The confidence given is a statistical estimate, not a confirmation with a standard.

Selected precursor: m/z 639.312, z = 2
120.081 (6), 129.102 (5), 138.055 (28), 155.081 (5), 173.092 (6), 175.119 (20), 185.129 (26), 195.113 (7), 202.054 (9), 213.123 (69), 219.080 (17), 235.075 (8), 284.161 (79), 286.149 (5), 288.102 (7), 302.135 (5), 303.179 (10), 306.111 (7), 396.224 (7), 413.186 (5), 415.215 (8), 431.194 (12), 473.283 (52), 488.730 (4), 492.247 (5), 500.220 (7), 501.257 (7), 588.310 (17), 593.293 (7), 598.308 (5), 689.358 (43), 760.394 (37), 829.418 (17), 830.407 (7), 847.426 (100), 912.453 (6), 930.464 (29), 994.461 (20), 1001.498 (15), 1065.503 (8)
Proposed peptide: [+27.9949]-AIAM[+15.9949]SATDGLQR (confidence 85%); or other (confidence 15%)
Chemical formula: C51H88N16O20S
Explained intensity: 88%
Bonds covered: 9 of 11
Measured neutral mass: 1276.609 Da
Order taken from the database: A1-I2, G9-L10
Fragment assignments: 847.426 = y8, 284.161 = b3, 213.123 = b2, 473.283 = y4, 689.358 = y6, 760.394 = y7, 930.464 = y9-CH4SO, 185.129 = a2, 994.461 = y9, 175.119 = y1, 588.310 = y5, 219.080 = internal AM[+15.9949], 829.418 = y8-H2O, 1001.498 = y10-CH4SO, 431.194 = b4, 303.179 = y2, 415.215 = y8-H2O^2, 235.075 = internal M[+15.9949]S, 1065.503 = y10, 830.407 = y8-NH3, 195.113 = b2-H2O, 306.111 = internal AM[+15.9949]S, 500.220 = b5-H2O, 288.102 = internal AM[+15.9949]S-H2O, 173.092 = internal AT, 155.081 = internal AT-H2O, 286.149 = y2-NH3, 413.186 = b4-H2O, 488.730 = y9-H2O^2

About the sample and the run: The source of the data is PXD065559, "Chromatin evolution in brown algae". For digestion, trypsin was used. The fragments were produced by HCD.